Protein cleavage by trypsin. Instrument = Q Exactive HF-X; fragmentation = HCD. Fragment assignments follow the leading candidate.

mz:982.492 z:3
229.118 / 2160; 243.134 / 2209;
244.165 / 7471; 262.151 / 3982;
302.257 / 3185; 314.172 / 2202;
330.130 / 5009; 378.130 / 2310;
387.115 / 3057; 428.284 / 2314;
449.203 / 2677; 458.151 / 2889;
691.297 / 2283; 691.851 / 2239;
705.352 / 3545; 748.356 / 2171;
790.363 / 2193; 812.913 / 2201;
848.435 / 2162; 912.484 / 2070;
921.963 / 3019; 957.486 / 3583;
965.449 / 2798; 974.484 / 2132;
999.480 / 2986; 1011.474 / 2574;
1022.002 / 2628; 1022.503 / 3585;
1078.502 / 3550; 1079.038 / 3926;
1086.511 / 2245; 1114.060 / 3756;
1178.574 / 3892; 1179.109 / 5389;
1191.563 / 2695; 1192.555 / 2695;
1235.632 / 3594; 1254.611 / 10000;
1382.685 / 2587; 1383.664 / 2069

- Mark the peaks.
  244.165 [y2 +PK]; 428.284 [y4 +AL]; 999.480 [y13]; 1086.511 [y14 +S]; 1254.611 [y16 +PA]; 1382.685 [y17 +K]; 691.851 [y17 2+]; 812.913 [y19 2+ +LE]; 848.435 [y20 2+ +A]; 921.963 [y21 2+ +F]; 957.486 [y22 2+ +A]; 1022.002 [y23 2+ +E]; 1114.060 [y25 2+ +AL]; 1178.574 [y26 2+ +E]; 330.130 [b3 +VDD]; 790.363 [b7]; 1022.503 [b20-NH3 2+]; 1079.038 [b22-H2O 2+]; 243.134 [internal-LE]; 378.130 [internal-DDF]

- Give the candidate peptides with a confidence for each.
  VDDFLEALEAFALEKPASGGGGGGGGDALPK, confident

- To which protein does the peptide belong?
  AAA+ ATPase domain-containing protein (Esi_0002_0195, D7FQ71), residues 346 to 376.

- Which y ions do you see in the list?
  y2, y4, y13, y14, y16, y17, y19, y20, y21, y22, y23, y25 and y26.

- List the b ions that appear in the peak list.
  b3 and b7.